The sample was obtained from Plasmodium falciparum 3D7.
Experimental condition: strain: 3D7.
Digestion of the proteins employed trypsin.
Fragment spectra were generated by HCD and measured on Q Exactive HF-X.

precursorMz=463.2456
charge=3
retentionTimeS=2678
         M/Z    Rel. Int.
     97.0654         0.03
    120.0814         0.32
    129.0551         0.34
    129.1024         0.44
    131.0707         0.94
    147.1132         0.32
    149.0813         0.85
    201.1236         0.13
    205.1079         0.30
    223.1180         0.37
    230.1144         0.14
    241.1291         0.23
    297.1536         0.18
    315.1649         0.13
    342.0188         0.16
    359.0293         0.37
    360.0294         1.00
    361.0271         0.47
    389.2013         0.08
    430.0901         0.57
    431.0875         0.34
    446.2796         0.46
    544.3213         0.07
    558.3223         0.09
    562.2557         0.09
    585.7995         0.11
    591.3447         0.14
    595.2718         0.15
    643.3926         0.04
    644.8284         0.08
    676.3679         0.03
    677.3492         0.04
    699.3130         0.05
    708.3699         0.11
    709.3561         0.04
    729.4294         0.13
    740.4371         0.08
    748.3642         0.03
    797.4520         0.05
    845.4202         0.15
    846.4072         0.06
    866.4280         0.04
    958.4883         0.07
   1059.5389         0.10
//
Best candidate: VTQTIHLGDFEK
Estimated probability: 0.99
Modified residues: none
Molecular formula: C62H98N16O20
Calculated monoisotopic mass: 1386.7143 Da
Error: +0.5 ppm
Matched intensity: 20%
Bonds covered: 8 of 11
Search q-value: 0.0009
Species: Plasmodium falciparum
Measured neutral mass: 1386.715 Da
Residues whose order the peaks leave open: G8-E11
Interpreted peaks: 120.0814 -> F immonium, 129.1024 -> y1-18, 147.1132 -> y1, 201.1236 -> b2, 585.7995 -> y10-17(2+), 595.2718 -> y5, 644.8284 -> y11(2+), 708.3699 -> y6, 845.4202 -> y7, 958.4883 -> y8, 1059.5389 -> y9